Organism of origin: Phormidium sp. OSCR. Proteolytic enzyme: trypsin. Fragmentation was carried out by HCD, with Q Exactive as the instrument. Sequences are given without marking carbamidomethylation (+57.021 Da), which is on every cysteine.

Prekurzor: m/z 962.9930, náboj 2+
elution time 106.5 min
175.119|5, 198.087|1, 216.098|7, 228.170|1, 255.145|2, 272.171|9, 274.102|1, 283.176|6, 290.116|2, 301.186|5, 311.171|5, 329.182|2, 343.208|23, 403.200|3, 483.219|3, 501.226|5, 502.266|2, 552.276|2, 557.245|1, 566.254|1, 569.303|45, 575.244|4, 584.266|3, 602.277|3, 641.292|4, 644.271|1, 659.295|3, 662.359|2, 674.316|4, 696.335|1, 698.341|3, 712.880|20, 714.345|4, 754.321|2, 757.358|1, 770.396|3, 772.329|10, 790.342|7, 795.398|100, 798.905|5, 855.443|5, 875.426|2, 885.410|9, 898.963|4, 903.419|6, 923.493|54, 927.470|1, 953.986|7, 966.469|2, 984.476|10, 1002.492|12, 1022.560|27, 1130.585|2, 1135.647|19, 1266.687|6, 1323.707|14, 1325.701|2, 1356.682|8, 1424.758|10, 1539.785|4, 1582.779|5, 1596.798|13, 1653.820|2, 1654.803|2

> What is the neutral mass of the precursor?
It is 1923.971 Da, since (m/z − 1.00728) × 2 gives that value.

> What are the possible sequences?
GSIGDRGM[Oxidation]LVKPEPEAPR [90%]

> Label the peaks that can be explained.
795.398 y7; 923.493 y8; 569.303 y5; 1022.560 y9; 343.208 y3; 1135.647 y10; 1002.492 b10; 772.329 b8-H2O; 984.476 b10-H2O; 272.171 y2; 885.410 b9-H2O; 1356.682 b13; 790.342 b8; 953.986 parent-H2O++; 903.419 b9; 1582.779 b15; 175.119 y1; 698.341 y6; 1130.585 b11; 255.145 y2-NH3; 1653.820 b16; 552.276 y5-NH3; 228.170 internal VK